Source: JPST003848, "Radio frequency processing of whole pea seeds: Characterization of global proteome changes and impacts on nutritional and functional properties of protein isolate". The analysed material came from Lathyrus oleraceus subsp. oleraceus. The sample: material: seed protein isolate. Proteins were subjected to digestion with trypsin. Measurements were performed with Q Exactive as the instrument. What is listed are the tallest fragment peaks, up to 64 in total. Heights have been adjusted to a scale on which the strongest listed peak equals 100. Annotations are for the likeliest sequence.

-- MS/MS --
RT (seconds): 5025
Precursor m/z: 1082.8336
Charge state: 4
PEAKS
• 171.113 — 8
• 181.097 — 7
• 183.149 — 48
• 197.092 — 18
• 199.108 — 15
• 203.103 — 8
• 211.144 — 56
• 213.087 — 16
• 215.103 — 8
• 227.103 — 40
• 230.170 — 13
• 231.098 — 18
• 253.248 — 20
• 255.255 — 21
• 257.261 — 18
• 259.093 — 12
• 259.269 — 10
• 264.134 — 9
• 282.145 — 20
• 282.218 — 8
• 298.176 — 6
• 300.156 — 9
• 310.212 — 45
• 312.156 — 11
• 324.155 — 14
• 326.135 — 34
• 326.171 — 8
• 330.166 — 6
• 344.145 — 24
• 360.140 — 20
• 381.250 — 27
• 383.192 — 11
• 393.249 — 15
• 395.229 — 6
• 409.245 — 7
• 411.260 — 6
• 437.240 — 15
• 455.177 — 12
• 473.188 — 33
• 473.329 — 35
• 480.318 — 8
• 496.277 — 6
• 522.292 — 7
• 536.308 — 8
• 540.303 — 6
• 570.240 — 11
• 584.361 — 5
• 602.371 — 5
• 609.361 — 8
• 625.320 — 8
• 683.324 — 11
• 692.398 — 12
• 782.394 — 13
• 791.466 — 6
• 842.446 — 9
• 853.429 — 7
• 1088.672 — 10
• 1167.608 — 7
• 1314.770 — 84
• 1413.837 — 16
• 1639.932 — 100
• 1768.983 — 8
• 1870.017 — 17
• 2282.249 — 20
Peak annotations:
- y2, 473.33
- y3, 602.37
- y5, 1088.67
- y6 2+, 609.36
- y7, 1314.77
- y8, 1413.84
- y10, 1639.93
- y11, 1768.98
- y12, 1870.02
- y16, 2282.25
- b2, 215.10
- b3, 344.15
- b4, 473.19
- b5, 570.24
- b6, 683.32
- b7, 782.39
- b8, 853.43
- y3-H2O, 584.36
- b2-H2O, 197.09
- b3-H2O, 326.14
- b4-H2O, 455.18
- int. VA, 171.11
- int. PT-H2O, 181.10
- int. PI-CO, 183.15
- int. PT, 199.11
- int. TT, 203.10
- int. PI, 211.14
- int. TE-H2O, 213.09
- int. EP, 227.10
- int. TE, 231.10
- int. EE, 259.09
- int. AVE-H2O, 282.15
- int. TVP, 298.18
- int. AVE, 300.16
- int. PIV, 310.21
- int. VET-H2O, 312.16
- int. PEP, 324.16
- int. VPE, 326.17
- int. VET, 330.17
- int. TEE, 360.14
- int. PIVA, 381.25
- int. PIVT, 411.26
- int. PEPI, 437.24
- int. PIVAV, 480.32
- int. PEPIV, 536.31
- int. PIVTE, 540.30
- int. PEK[TMT6plex]EE, 842.45
- whole tag, 230.17
Possible peptides:
1. [Acetyl]-ATEEPIVAVETVPEPIVTEPTTITEPEVPEK[TMT6plex]EEPK[TMT6plex] - 98%
Chemical formula: C188[13C]8H317N39[15N]2O67 | Calculated monoisotopic mass: 4327.2868 Da | Intensity explained: 85% | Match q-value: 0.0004 | Species: Pisum sativum | Measured neutral mass: 4327.305 Da | Order taken from the database: A1-T2, V9-E19, P20-I23, P26-E27, K31-E32, P34-K35